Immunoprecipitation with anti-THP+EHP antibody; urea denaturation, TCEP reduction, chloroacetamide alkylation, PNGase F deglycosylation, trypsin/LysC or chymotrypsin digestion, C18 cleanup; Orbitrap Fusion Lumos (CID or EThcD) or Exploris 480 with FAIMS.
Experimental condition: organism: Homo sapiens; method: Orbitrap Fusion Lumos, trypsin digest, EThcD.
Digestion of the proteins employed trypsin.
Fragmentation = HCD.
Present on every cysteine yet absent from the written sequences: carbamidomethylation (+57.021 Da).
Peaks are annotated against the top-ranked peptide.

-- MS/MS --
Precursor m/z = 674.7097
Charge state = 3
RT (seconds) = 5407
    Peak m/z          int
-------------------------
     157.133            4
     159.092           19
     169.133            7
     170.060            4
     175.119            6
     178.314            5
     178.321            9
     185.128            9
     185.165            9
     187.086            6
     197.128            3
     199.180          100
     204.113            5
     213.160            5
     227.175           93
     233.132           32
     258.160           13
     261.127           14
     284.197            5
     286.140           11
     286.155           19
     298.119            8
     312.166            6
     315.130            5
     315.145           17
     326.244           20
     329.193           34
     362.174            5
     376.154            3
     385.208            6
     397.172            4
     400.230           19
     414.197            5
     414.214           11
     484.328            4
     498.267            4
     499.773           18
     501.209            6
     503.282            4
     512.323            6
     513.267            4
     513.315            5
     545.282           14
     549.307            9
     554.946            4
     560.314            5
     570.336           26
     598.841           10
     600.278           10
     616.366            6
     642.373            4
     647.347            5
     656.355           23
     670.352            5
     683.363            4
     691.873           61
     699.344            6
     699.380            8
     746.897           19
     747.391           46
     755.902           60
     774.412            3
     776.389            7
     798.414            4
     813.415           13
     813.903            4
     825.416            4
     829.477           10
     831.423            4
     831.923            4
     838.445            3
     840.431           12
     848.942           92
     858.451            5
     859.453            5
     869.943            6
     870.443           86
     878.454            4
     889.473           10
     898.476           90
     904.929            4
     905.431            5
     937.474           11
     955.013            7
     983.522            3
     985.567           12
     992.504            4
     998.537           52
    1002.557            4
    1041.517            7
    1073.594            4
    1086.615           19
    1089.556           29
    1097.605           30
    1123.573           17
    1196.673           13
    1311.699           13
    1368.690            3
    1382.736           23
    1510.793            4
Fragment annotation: [(175.119, "y(1)"), (329.193, "y(3)"), (400.230, "y(4)"), (513.315, "y(5)"), (570.336, "y(6)"), (699.380, "y(7)"), (813.415, "y(8)"), (870.443, "y(9)"), (998.537, "y(10)"), (499.773, "y(10)^2"), (1097.605, "y(11)"), (549.307, "y(11)^2"), (1196.673, "y(12)"), (598.841, "y(12)^2"), (1311.699, "y(13)"), (656.355, "y(13)^2"), (1382.736, "y(14)"), (691.873, "y(14)^2"), (1510.793, "y(15)"), (755.902, "y(15)^2"), (848.942, "y(16)^2"), (898.476, "y(17)^2"), (955.013, "y(18)^2"), (227.175, "b(2)"), (326.244, "b(3)"), (512.323, "b(4)"), (312.166, "y(3)-NH3"), (647.347, "y(13)-H2O^2"), (683.363, "y(14)-NH3^2"), (747.391, "y(15)-NH3^2"), (840.431, "y(16)-NH3^2"), (889.473, "y(17)-H2O^2"), (746.897, "b(14)-NH3^2"), (199.180, "a(2)"), (484.328, "a(4)"), (157.133, "internal LA-CO"), (185.128, "internal LA"), (185.165, "internal IV-CO"), (213.160, "internal IV"), (258.160, "internal VW-CO"), (286.140, "internal ADV"), (286.155, "internal VW"), (315.130, "internal QAD"), (315.145, "internal WQ"), (385.208, "internal ADVV"), (414.197, "internal QADV"), (414.214, "internal VWQ"), (501.209, "internal WQAD"), (159.092, "imm W")]
Rank 1: LIVWQADVVKGNEGLAPGR (50%); LIVWQADVVKGNEGIAPGR (50%)